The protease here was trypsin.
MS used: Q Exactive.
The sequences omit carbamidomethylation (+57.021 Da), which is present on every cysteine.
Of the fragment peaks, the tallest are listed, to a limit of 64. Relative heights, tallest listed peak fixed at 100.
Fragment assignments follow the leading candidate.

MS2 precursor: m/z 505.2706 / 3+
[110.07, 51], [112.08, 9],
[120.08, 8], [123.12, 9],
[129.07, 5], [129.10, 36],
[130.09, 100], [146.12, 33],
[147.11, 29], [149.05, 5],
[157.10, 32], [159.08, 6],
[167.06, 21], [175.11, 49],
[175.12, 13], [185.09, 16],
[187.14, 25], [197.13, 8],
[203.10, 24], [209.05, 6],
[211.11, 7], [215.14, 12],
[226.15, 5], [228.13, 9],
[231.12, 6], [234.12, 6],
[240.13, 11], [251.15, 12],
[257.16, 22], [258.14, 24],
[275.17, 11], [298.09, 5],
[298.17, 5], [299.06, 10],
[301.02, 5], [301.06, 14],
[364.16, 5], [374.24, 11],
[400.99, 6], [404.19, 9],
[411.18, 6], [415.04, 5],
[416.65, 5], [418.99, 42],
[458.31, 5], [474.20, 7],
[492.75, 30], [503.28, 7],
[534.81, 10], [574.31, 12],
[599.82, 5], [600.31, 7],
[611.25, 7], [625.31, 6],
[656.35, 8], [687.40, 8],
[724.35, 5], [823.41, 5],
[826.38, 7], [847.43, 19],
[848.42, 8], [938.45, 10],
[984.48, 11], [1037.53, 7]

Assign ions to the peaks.
- y1, 147.11
- y2, 275.17
- y3, 374.24
- y4, 503.28
- y5, 574.31
- y6, 687.40
- y7, 847.43
- y8, 984.48
- y8²⁺, 492.75
- y10²⁺, 599.82
- y11²⁺, 656.35
- b2, 203.10
- y1-H2O, 129.10
- y1-NH3, 130.09
- y2-H2O, 257.16
- y2-NH3, 258.14
- b2-H2O, 185.09
- b3-H2O, 298.17
- a2, 175.11
- TL-CO internal, 187.14
- TL-H2O internal, 197.13
- TL internal, 215.14
- VQ internal, 228.13
- LH internal, 251.15
- HC internal, 298.09
- LHC internal, 411.18
- CIAE internal, 474.20
- immonium H, 110.07

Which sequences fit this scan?
TTLTLHCIAEVQK (0.99)

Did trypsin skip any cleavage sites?
No missed cleavages.